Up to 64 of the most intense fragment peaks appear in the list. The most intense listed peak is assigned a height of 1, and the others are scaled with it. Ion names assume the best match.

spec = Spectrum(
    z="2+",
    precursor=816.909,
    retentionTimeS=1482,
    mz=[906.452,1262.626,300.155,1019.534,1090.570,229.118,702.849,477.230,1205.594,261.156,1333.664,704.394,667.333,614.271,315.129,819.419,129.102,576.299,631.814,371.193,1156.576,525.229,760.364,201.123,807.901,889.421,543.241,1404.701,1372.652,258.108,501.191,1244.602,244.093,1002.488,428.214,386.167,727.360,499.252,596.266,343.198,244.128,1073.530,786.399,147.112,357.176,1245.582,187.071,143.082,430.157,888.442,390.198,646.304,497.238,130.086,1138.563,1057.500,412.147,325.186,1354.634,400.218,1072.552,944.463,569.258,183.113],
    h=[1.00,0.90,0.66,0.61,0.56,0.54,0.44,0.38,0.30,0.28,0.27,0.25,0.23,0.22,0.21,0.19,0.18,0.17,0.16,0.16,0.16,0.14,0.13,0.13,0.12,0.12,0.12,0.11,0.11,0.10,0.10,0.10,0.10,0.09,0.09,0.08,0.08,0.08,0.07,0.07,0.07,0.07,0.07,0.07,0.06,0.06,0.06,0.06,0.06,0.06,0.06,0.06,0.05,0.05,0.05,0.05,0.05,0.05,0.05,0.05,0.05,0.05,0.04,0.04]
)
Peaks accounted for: y1-18 = 129.102; y1-17 = 130.086; int AA = 143.082; y1 = 147.112; int N[+0.9840]A = 187.071; a2 = 201.123; b2 = 229.118; int EN = 244.093; y2-17 = 244.128; int N[+0.9840]AA = 258.108; y2 = 261.156; b3 = 300.155; int N[+0.9840]AAG = 315.129; a4 = 343.198; int GDAI = 357.176; b4 = 371.193; y3 = 390.198; a5 = 400.218; b5 = 428.214; y4 = 477.230; b6-18 = 525.229; b6 = 543.241; y5 = 576.299; b7-18 = 596.266; b7 = 614.271; y12(2+) = 631.814; y13(2+) = 667.333; y14(2+) = 702.849; y6 = 704.394; b8 = 727.360; y15(2+) = 760.364; precursor-18(2+) = 807.901; y7 = 819.419; y8-18 = 888.442; y8-17 = 889.421; y8 = 906.452; y9 = 1019.534; y10-18 = 1072.552; y10 = 1090.570; b12-18 = 1138.563; b12 = 1156.576; y11 = 1205.594; y12-18 = 1244.602; y12-17 = 1245.582; y12 = 1262.626; y13 = 1333.664; b14-18 = 1354.634; b14 = 1372.652; y14 = 1404.701
First choice: LN[+0.9840]AAGDAISDKVSENK
Confidence: firm, 99%
PTMs: deamidation on N2
Molecular formula: C67H113N19O28
Theoretical neutral mass: 1631.8002 Da
Bonds covered: 15 of 15
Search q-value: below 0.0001
Observed mass: 1631.803 Da

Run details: The sample originates from Sordaria macrospora. Recorded for this sample: strain: R19027 (wild type); genotype: wild type; genome: PRJNA391581; material: mycelium; time: 7 days; medium: BMM liquid medium; method: trypsin digestion, pH 8. The digest was prepared with trypsin.